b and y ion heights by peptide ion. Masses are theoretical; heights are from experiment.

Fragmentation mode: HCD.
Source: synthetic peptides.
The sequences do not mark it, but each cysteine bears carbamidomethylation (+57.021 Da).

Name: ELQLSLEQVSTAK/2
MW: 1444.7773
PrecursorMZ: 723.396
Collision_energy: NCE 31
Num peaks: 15
147.113 80 y1
218.150 60 y2
243.134 110 b2
319.198 100 y3
371.193 310 b3
406.230 290 y4
484.277 40 b4
505.298 120 y5
571.309 30 b5
633.357 160 y6
762.399 380 y7
875.483 300 y8
962.515 999 y9
1075.599 519 y10
1203.658 130 y11

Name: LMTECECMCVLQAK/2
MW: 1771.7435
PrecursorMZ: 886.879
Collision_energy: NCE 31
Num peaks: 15
147.113 270 y1
218.150 689 y2
245.132 679 b2
346.208 539 y3
459.293 999 y4
475.222 100 b4
558.361 370 y5
649.772 110 y10²⁺
718.392 599 y6
849.432 589 y7
1009.463 859 y8
1138.505 669 y9
1298.536 859 y10
1427.579 270 y11
1528.626 430 y12

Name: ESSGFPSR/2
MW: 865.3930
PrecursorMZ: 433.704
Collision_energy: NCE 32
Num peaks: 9
175.119 140 y1
217.082 30 b2
253.640 30 y4²⁺
262.151 60 y2
359.204 999 y3
506.272 130 y4
563.294 220 y5
650.326 270 y6
737.358 60 y7

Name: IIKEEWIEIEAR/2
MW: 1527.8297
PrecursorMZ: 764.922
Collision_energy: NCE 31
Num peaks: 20
175.119 60 y1
227.175 120 b2
246.156 220 y2
355.270 50 b3
375.199 80 y3
484.313 170 b4
488.283 140 y4
613.356 100 b5
617.325 310 y5
651.838 999 y10²⁺
708.380 170 y11²⁺
730.409 310 y6
799.435 50 b6
912.519 40 b7
916.489 509 y7
1041.562 20 b8
1045.531 549 y8
1174.574 759 y9
1302.669 460 y10
1415.753 20 y11

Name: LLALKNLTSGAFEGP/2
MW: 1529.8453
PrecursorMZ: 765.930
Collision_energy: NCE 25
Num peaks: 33
116.071 390 y1
173.092 999 y2
227.175 230 b2
298.213 220 b3
302.135 210 y3
411.297 80 b4
449.203 190 y4
506.314 50 b10²⁺
520.240 20 y5
539.392 40 b5
541.832 170 b11²⁺
577.262 50 y6
615.366 100 b12²⁺
617.327 20 y12²⁺
652.846 50 y13²⁺
664.294 110 y7
679.888 160 b13²⁺
708.398 130 b14²⁺
709.388 10 y14²⁺
765.341 90 y8
766.519 110 b7
867.566 160 b8
878.425 10 y9
954.598 80 b9
992.468 20 y10
1011.620 50 b10
1082.657 340 b11
1120.563 60 y11
1229.725 190 b12
1233.647 40 y12
1304.684 80 y13
1358.768 280 b13
1415.789 90 b14

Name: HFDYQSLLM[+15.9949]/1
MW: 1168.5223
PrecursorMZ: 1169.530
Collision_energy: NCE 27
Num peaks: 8
279.137 100 y2
285.135 110 b2
400.162 120 b3
563.225 150 b4
691.283 450 b5
778.315 280 b6
891.400 709 b7
1004.484 999 b8

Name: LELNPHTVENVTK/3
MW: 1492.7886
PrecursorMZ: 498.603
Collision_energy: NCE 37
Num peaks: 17
147.113 466 y1
243.134 899 b2
248.160 788 y2
347.229 100 y3
356.218 22 b3
461.272 233 y4
464.248 855 y8²⁺
512.775 755 y9²⁺
569.796 78 y10²⁺
590.314 278 y5
626.338 89 y11²⁺
689.383 344 y6
690.859 55 y12²⁺
790.430 999 y7
927.489 300 y8
1024.542 466 y9
1138.585 33 y10

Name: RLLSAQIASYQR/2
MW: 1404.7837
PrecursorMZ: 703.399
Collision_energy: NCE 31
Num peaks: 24
175.119 999 y1
270.192 80 b2
303.178 140 y2
335.206 50 b6²⁺
383.277 80 b3
391.748 110 b7²⁺
427.266 80 b8²⁺
466.241 70 y3
470.309 90 b4
470.782 60 b9²⁺
541.346 110 b5
553.273 120 y4
624.310 180 y5
669.404 440 b6
782.488 300 b7
853.525 380 b8
865.453 130 y7
936.490 180 y8
940.557 320 b9
1023.522 330 y9
1103.621 250 b10
1136.606 320 y10
1231.679 370 b11
1249.690 490 y11

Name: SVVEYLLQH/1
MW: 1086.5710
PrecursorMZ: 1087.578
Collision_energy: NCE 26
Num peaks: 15
156.077 220 y1
187.108 20 b2
284.135 380 y2
286.176 70 b3
397.219 789 y3
415.219 250 b4
510.303 420 y4
578.282 579 b5
673.367 969 y5
691.366 999 b6
802.409 210 y6
804.450 679 b7
901.478 140 y7
932.509 290 b8
1000.546 10 y8